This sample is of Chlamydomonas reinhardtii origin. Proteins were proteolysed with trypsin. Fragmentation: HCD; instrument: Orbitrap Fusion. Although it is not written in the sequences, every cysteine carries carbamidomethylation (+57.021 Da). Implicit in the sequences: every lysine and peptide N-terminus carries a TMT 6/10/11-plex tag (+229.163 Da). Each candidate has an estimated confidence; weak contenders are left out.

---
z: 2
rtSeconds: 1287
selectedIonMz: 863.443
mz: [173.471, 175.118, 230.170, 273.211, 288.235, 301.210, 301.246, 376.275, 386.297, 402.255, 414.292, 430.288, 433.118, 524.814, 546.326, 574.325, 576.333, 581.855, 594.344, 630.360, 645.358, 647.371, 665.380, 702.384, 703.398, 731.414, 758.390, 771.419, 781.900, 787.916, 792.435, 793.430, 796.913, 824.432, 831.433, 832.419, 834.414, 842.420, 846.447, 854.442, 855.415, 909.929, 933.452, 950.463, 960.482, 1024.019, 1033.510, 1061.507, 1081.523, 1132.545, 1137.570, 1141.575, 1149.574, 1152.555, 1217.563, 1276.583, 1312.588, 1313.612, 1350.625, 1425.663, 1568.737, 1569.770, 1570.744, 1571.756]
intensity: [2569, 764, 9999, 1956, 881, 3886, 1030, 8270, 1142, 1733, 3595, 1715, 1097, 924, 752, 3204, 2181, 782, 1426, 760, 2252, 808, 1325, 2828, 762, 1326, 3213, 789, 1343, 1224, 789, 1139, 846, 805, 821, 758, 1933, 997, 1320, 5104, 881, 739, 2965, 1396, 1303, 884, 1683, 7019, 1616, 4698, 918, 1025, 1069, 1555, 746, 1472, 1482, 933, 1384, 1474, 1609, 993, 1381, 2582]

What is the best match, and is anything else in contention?
ALCAGCAQAW[Dioxidation]K, strong, 90%

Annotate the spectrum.
tag ion at 230.170 | a1 at 273.211 | b1 at 301.210 | y1 at 376.275 | a2 at 386.297 | b2 at 414.292 | a3 at 546.326 | b3 at 574.325 | y2-H2O at 576.333 | y2 at 594.344 | b4 at 645.358 | y3-H2O at 647.371 | y3 at 665.380 | b5 at 702.384 | y4 at 793.430 | precursor-H2O++ at 854.442 | b7 at 933.452 | a8 at 1033.510 | b8 at 1061.507 | y7 at 1081.523 | b9 at 1132.545 | y8 at 1152.555 | y9 at 1312.588 | b10 at 1350.625 | y10 at 1425.663

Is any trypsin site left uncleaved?
No.

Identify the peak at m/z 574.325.
m/z 574.325 is b3: the first 3 residues (ALC), charge 1+.